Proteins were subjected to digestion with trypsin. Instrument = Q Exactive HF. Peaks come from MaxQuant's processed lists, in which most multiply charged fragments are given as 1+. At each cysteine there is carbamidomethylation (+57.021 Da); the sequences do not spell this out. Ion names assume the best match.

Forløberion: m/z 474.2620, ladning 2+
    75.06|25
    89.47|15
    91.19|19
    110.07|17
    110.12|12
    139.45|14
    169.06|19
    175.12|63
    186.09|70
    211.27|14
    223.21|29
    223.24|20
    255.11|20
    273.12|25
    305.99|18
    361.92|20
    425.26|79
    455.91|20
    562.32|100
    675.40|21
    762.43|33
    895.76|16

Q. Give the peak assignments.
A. y1 +R 175.12; y3 +HI 425.26; y4 +H 562.32; y5 +I 675.40; y6 +S 762.43; b2 +GQ 186.09; b3 +S 273.12; b2-NH3 169.06; b3-H2O 255.11; imm. H 110.07

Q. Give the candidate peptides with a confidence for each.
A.
  GQSIHHIR (high)

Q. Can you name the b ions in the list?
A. b2 and b3.

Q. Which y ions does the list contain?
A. y1, y3, y4, y5 and y6.

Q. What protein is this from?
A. Pyruvate carboxylase (BJF96_g10125, A0AA45AGV3), residues 22 to 29 (shared; other genes: 1).

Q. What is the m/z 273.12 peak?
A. You are looking at b3 at m/z 273.12, which corresponds to the first 3 residues (GQS), charge 1+.